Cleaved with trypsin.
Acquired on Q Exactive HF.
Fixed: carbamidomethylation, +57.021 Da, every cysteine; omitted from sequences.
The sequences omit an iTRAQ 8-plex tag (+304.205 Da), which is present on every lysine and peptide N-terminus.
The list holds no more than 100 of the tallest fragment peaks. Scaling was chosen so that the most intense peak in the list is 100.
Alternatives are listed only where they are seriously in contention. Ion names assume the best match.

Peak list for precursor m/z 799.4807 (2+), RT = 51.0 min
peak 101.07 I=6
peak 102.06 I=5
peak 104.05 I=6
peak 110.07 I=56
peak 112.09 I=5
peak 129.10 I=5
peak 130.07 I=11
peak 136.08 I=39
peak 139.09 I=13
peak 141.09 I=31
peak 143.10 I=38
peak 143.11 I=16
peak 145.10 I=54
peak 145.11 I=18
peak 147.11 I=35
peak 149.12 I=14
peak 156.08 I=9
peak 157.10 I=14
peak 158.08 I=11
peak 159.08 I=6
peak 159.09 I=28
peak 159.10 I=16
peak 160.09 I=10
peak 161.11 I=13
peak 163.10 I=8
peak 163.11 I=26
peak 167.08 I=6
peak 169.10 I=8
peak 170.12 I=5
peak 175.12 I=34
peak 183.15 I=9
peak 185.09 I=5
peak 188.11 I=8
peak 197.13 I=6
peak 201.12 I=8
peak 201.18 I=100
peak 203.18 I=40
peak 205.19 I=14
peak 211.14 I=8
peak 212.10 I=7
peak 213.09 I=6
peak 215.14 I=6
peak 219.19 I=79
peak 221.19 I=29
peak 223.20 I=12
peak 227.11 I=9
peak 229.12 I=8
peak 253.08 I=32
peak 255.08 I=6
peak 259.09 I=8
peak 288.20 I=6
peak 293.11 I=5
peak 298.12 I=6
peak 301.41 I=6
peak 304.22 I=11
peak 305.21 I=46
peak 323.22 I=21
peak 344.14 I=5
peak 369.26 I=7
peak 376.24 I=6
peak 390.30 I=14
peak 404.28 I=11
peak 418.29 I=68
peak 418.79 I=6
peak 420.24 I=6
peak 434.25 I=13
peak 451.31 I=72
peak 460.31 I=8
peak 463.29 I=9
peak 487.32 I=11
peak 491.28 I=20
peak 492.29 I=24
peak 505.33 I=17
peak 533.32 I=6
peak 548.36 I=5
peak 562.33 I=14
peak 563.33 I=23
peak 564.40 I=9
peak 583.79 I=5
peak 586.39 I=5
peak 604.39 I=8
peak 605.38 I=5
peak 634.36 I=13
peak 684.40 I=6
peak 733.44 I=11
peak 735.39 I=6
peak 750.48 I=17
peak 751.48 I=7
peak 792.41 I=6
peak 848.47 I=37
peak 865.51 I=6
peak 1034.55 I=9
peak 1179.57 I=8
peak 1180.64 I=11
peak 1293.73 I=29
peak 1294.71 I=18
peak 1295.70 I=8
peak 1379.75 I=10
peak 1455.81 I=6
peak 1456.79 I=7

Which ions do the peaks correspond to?
451.31	y1 +K
564.40	y2 +L
750.48	y3 +W
865.51	y4 +D
1180.64	y7 +SVE
418.29	b1 +L
505.33	b2 +S
604.39	b3 +V
733.44	b4 +E
848.47	b5 +D
1034.55	b6 +W
487.32	b2-18
586.39	b3-18
390.30	a1
102.06	imm E
159.09	imm W

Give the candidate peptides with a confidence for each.
LSVEDWLK
How sure: 0.90

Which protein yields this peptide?
Vitellogenin domain-containing protein (C7M84_007465, A0A423TC99), residues 2926 to 2933.

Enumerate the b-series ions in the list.
b1, b2, b3, b4, b5 and b6.

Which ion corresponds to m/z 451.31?
That peak, m/z 451.31, is y1: the last residue (K), charge 1+.